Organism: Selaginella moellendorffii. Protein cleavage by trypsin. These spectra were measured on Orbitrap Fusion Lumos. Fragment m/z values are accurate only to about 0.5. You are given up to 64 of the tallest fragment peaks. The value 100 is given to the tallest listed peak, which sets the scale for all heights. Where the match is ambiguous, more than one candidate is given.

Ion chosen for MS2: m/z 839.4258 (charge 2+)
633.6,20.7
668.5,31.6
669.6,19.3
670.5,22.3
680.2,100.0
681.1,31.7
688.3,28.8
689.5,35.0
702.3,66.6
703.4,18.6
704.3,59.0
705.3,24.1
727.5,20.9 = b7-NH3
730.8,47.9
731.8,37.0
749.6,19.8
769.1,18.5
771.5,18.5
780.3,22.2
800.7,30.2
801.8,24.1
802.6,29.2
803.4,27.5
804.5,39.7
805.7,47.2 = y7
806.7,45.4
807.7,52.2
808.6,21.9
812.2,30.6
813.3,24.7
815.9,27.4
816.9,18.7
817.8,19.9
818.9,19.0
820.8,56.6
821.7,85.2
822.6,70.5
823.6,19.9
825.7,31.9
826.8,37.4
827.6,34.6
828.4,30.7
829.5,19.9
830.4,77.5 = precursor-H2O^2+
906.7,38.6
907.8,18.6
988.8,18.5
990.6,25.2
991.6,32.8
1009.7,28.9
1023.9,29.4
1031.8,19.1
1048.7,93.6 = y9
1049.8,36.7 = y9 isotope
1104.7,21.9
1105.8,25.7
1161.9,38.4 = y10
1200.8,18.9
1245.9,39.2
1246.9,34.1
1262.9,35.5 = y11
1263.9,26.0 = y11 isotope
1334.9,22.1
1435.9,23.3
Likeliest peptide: TNEATINEM[Oxidation]LDLAVK
Estimated confidence: 90%
Alternative assignments: none
Chemical formula: C70H120N18O27S | Calculated monoisotopic mass: 1676.8291 Da | Precursor mass error: +4.7 ppm | Intensity explained: 17% | From protein: MPN domain-containing protein (SELMODRAFT_271544, D8SFZ8) | Neutral mass: 1676.837 Da | Order taken from the database: T1-A4, N7-E8, M9-K15